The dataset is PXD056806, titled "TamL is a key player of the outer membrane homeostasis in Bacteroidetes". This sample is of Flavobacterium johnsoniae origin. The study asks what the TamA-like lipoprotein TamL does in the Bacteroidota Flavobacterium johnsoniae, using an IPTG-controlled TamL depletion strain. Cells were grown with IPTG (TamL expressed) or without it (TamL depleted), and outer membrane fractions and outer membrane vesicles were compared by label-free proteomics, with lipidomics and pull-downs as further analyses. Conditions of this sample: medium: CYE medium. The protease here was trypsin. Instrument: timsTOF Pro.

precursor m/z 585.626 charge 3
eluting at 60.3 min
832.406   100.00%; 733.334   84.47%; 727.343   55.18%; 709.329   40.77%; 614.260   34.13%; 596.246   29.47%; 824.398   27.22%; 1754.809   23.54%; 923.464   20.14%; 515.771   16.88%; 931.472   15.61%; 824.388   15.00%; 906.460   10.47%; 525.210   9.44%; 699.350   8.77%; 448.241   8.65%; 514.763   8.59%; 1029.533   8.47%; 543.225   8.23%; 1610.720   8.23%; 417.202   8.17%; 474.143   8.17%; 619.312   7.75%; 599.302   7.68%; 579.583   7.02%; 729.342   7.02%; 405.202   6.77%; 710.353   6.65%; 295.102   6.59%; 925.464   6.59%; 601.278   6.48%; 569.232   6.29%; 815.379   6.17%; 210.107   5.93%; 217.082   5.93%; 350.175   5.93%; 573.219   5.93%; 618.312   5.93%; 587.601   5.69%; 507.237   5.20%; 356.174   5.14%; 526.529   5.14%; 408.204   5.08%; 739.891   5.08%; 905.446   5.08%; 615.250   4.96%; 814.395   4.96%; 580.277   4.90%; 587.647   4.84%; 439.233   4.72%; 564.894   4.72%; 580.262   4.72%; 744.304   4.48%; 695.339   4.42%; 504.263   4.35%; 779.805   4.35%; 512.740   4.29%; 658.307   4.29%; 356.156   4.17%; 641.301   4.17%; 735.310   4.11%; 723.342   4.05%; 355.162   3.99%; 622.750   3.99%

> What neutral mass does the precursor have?
From (m/z − 1.00728) × 3 we get 1753.856 Da.

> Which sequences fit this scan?
1. EEFHALPVVDNDELK (0.99)

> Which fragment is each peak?
* 504.26 = y4
* 618.31 = y5
* 733.33 = y6
* 832.41 = y7
* 931.47 = y8
* 514.76 = y9^2
* 543.23 = b4
* 614.26 = b5
* 727.34 = b6
* 824.40 = b7
* 923.46 = b8
* 601.28 = y5-17
* 814.40 = y7-18
* 815.38 = y7-17
* 739.89 = y13-18^2
* 525.21 = b4-18
* 596.25 = b5-18
* 709.33 = b6-18
* 905.45 = b8-18
* 699.35 = a6
* 356.17 = internal-FHA

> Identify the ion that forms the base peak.
The peak at m/z 832.406 is assigned to y7, which represents the last 7 residues (VDNDELK), charge 1+.